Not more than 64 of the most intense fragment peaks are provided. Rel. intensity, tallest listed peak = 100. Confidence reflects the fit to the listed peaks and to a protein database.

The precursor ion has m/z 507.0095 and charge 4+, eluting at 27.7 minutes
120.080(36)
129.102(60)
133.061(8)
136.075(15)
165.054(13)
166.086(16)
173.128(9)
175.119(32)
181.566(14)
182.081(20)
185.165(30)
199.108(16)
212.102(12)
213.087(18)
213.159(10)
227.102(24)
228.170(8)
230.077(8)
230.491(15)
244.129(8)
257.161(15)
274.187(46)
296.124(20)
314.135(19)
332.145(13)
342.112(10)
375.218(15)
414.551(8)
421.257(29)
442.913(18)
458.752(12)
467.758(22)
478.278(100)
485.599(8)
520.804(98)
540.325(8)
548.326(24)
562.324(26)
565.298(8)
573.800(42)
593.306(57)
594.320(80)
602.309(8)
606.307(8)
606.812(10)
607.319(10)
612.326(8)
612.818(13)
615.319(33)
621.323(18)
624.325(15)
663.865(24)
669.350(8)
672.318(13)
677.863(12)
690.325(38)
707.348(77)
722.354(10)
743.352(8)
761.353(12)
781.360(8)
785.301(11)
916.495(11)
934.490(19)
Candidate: VLKHTGPNSPDTANDGFVR
P(correct): 99%
Other possibilities: none in contention
Modifications: none
Theoretical neutral mass: 2024.0076 Da
Error: +0.7 ppm
Explained intensity: 49%
Cleavages seen: 10 of 18
Precursor neutral mass: 2024.009 Da
Residues the ladder does not order: V1-L2, K3-S9, P10-D11
Peak annotations: 120.080 = F immonium | 175.119 = y1 | 185.165 = a2 | 212.102 = internal PN | 213.087 = internal PD | 213.159 = b2 | 230.077 = internal ND | 257.161 = y2-17 | 274.187 = y2 | 296.124 = internal PDT-18 | 314.135 = internal PDT | 421.257 = y3 | 458.752 = b9-18^2 | 467.758 = b9^2 | 478.278 = y4 | 573.800 = b11^2 | 593.306 = y5 | 615.319 = b12-18^2 | 624.325 = b12^2 | 690.325 = y6-17 | 707.348 = y6 | 761.353 = y7-17 | 916.495 = b9-18

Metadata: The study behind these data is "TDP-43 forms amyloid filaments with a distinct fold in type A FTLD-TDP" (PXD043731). organism=Homo sapiens. The digest was prepared with chymotrypsin. MS/MS on Orbitrap Eclipse, fragmentation by HCD.